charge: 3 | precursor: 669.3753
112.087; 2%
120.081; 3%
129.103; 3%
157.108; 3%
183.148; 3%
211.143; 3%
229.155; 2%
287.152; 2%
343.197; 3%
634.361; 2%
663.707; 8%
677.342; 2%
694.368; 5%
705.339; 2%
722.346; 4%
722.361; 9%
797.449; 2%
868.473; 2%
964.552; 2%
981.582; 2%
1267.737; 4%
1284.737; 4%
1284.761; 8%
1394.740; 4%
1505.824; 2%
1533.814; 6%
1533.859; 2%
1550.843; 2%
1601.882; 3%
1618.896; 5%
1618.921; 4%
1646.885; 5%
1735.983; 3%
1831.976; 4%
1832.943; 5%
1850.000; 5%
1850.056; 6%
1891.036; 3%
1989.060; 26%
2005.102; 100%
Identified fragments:
Imm-R-NH3: 112.087
Imm-F: 120.081
y3+: 343.197
y11-NH3++: 634.361
precursor-NH3+++: 663.707
a7+: 694.368
b7-NH3+: 705.339
b7+: 722.361
y7+: 797.449
y16-NH3++: 868.473
y9-NH3+: 964.552
y9+: 981.582
y11-NH3+: 1267.737
y11+: 1284.761
b13+: 1394.740
b14-NH3+: 1533.814
b14+: 1550.843
b15-NH3+: 1646.885
y17-H2O+: 1831.976
y17-NH3+: 1832.943
y17+: 1850.000
Likeliest peptide: RPPGQGEFRALNARLPLN
Conf.: fairly confident
Molecular formula: C88H144N30O24
Error: +3.5 ppm
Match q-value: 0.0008
Protein: Interleukin-2 receptor subunit beta (IL2RB, P14784)
Residues: 515-532
Taxon: Homo sapiens
Order not shown by the fragments: P2-E7, F8-R9, A10-L11, N12-A13, P16-N18

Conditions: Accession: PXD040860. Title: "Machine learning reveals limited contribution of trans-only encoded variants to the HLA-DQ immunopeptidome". Sample source (organism): Homo sapiens. Sample details: run type: fraction series; strain: IHW09100; material: HLA-homozygous B lymphoblastoid cells; medium: RPMI with 15% fetal bovine serum and sodium pyruvate; extract: HLA-DQ-bound peptides (SPVL3 antibody affinity eluate); fraction: RP-HPLC fraction 21. The peptides went into the measurement without being digested by a protease. Data acquired on TripleTOF 5600.